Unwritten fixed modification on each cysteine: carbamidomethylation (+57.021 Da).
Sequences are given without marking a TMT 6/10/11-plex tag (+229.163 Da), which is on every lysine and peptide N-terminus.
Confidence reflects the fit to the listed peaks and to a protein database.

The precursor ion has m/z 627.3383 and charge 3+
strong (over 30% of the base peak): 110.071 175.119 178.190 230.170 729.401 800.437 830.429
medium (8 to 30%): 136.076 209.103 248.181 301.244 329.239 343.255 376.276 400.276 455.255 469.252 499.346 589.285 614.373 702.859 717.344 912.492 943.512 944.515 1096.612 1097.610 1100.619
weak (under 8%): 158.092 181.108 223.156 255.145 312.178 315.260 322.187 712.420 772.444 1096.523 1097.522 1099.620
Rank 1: VAVN[+0.9840]DAHLLQYNHR
Estimated probability: 99%
Precursor mass error: +1.5 ppm
Share of listed intensity explained: 74%
Cleavages seen: 12 of 13
Protein match: Galectin-3 (LGALS3, P17931)
Measured neutral mass: 1878.993 Da
Annotated peaks: 110.071 is immonium H, 136.076 is immonium Y, 158.092 is y1-NH3, 175.119 is y1, 181.108 is int(AH-CO), 209.103 is int(AH), 230.170 is tag ion, 301.244 is a1, 312.178 is y2, 322.187 is int(AHL), 329.239 is b1, 400.276 is b2, 469.252 is b7++, 499.346 is b3, 589.285 is y4, 614.373 is b4, 717.344 is y5, 729.401 is b5, 772.444 is a6, 800.437 is b6, 830.429 is y6, 943.512 is y7, 944.515 is y7 isotope

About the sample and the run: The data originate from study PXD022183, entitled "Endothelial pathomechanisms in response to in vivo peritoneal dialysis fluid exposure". The sample was prepared from Homo sapiens. Enzyme: trypsin. Fragmentation by HCD; spectra measured on Q Exactive.